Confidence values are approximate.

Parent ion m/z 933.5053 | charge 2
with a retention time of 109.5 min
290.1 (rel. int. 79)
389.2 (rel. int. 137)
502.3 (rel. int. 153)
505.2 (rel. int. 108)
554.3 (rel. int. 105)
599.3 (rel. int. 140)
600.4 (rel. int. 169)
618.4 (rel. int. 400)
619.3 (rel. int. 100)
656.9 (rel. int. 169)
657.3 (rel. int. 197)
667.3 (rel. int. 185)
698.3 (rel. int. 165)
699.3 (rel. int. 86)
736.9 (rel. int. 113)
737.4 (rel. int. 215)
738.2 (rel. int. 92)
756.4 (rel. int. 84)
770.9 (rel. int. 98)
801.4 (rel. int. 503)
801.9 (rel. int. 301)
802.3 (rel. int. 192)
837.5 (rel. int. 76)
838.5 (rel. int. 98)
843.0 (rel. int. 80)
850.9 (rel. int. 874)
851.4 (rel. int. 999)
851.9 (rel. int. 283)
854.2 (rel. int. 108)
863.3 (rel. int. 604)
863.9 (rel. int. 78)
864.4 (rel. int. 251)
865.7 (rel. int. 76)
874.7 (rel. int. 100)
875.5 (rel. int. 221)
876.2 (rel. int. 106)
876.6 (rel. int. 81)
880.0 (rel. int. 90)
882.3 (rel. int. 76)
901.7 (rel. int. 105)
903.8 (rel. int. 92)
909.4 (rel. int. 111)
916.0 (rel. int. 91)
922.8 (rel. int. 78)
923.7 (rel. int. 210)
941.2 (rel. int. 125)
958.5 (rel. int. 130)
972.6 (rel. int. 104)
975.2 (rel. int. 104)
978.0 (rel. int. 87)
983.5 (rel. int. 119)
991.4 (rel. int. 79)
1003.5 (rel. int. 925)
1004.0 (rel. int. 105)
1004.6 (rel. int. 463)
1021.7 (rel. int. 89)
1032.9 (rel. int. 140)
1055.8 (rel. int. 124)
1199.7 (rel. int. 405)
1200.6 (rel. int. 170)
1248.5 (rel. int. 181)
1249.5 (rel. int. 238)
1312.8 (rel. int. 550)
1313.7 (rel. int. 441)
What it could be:
  (tmtpro)-TVIEQQPVLC(cam)EVF [almost certain]
PTMs: a TMTpro tag on the N-terminus and carbamidomethylation on C10; Elemental formula: C78[13C]7H137N17[15N]2O25S; Theoretical neutral mass: 1864.9929 Da; Share of listed intensity explained: 35%; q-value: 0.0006; Peptide ends: one end was not made by the enzyme; Residues whose order the peaks leave open: T1-V2, E4-Q5, P7-V8, C10-F13
Fragment annotation:
290.1 (rel. int. 79) ?
389.2 (rel. int. 137) ?
502.3 (rel. int. 153) ?
505.2 (rel. int. 108) b2
554.3 (rel. int. 105) y4
599.3 (rel. int. 140) ?
600.4 (rel. int. 169) b3-H2O
618.4 (rel. int. 400) b3
619.3 (rel. int. 100) b3 13C
656.9 (rel. int. 169) ?
657.3 (rel. int. 197) ?
667.3 (rel. int. 185) y5
698.3 (rel. int. 165) ?
699.3 (rel. int. 86) ?
736.9 (rel. int. 113) ?
737.4 (rel. int. 215) ?
738.2 (rel. int. 92) ?
756.4 (rel. int. 84) ?
770.9 (rel. int. 98) ?
801.4 (rel. int. 503) ?
801.9 (rel. int. 301) ?
802.3 (rel. int. 192) ?
837.5 (rel. int. 76) ?
838.5 (rel. int. 98) ?
843.0 (rel. int. 80) ?
850.9 (rel. int. 874) ?
851.4 (rel. int. 999) ?
851.9 (rel. int. 283) ?
854.2 (rel. int. 108) ?
863.3 (rel. int. 604) y7
863.9 (rel. int. 78) ?
864.4 (rel. int. 251) ?
865.7 (rel. int. 76) ?
874.7 (rel. int. 100) ?
875.5 (rel. int. 221) b5
876.2 (rel. int. 106) ?
876.6 (rel. int. 81) ?
880.0 (rel. int. 90) ?
882.3 (rel. int. 76) ?
901.7 (rel. int. 105) ?
903.8 (rel. int. 92) ?
909.4 (rel. int. 111) ?
916.0 (rel. int. 91) ?
922.8 (rel. int. 78) ?
923.7 (rel. int. 210) ?
941.2 (rel. int. 125) ?
958.5 (rel. int. 130) ?
972.6 (rel. int. 104) ?
975.2 (rel. int. 104) ?
978.0 (rel. int. 87) ?
983.5 (rel. int. 119) ?
991.4 (rel. int. 79) y8
1003.5 (rel. int. 925) b6
1004.0 (rel. int. 105) ?
1004.6 (rel. int. 463) ?
1021.7 (rel. int. 89) ?
1032.9 (rel. int. 140) ?
1055.8 (rel. int. 124) ?
1199.7 (rel. int. 405) b8
1200.6 (rel. int. 170) b8 13C
1248.5 (rel. int. 181) y10
1249.5 (rel. int. 238) ?
1312.8 (rel. int. 550) b9
1313.7 (rel. int. 441) b9 13C

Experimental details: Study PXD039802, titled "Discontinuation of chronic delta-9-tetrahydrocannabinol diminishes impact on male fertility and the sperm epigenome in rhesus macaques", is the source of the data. Sample organism: Macaca mulatta. Recorded for this sample: run type: fraction series; material: seminal fluid; mixed conditions: pre-THC, moderate THC, heavy THC and post-discontinuation samples plus pooled reference. Enzyme: trypsin. Spectrometer: Orbitrap Fusion. The fragment scans are low resolution (about ±0.5 m/z).